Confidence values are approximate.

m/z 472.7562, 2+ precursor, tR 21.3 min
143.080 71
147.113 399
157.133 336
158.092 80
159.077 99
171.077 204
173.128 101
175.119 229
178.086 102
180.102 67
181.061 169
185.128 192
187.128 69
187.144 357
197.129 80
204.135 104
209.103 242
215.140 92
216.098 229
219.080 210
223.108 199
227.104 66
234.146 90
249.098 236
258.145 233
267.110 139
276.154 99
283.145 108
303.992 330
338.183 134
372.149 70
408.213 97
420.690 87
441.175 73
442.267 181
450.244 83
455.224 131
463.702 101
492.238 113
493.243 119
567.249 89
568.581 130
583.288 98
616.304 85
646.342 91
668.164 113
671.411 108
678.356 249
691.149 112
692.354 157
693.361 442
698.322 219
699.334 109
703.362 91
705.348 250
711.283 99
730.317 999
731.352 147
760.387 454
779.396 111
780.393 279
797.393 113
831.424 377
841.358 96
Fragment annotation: 147.113: y(1); 276.154: y(2); 646.342: y(5); 760.387: y(6); 831.424: y(7); 185.128: b(2); 258.145: y(2)-H2O; 780.393: b(7)-H2O; 157.133: a(2); 372.149: NEQ internal
Interpretation: LANEQIEK [95%]
PTMs: none
Formula: C40H69N11O15
Explained intensity: 23%
Backbone bonds with an ion: 5 of 7
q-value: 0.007
Protein's organism: Bos taurus
Residues whose order the peaks leave open: E4-I6

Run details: The origin of the sample is Bos taurus. Recorded for this sample: material: testes parenchyma. Digestion protease: trypsin. MS/MS on Q Exactive, fragmentation by HCD.